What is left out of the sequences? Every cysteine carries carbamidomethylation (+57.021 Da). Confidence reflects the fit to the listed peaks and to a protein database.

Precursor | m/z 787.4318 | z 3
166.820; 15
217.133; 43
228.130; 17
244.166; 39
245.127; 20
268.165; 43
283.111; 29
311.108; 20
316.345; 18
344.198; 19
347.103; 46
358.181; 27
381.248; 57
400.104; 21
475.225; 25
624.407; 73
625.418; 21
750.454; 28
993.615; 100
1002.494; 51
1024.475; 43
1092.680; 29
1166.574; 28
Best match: M(+15.99)YDLKPM(+15.99)LPFVGGGVVPGLIPK
Estimated confidence: high
Also possible: none in contention
Modified residues: oxidation on M1 and oxidation on M7 | Calculated mass: 2359.2684 Da | Matched intensity: 67% | Bonds covered: 6 of 21 | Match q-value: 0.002 | Species: Pseudoramibacter alactolyticus | Measured neutral mass: 2359.274 Da | Residues whose order the peaks leave open: M1-Y2, D3-L8, P9-F10, G12-V16, P17-I20, P21-K22
Fragment assignments: 993.615 (y11), 624.407 (y6), 381.248 (internal-PGLI), 268.165 (internal-PGL), 1024.475 (b8), 217.133 (internal-PF-28), 244.166 (y2), 283.111 (a2), 1092.680 (y12), 358.181 (internal-PM(+15.99)L), 311.108 (b2), 245.127 (internal-PF), 344.198 (internal-PFV)

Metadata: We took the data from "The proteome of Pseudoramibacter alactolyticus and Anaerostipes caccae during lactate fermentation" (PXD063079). Species listed for the study: Anaerostipes caccae and Pseudoramibacter alactolyticus. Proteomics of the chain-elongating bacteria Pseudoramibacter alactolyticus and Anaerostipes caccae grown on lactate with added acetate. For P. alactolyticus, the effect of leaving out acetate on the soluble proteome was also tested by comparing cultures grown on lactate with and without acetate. The sample: material: cells; time: mid-exponential phase. Proteolytic enzyme: trypsin. Instrument: Q Exactive; fragmentation: HCD.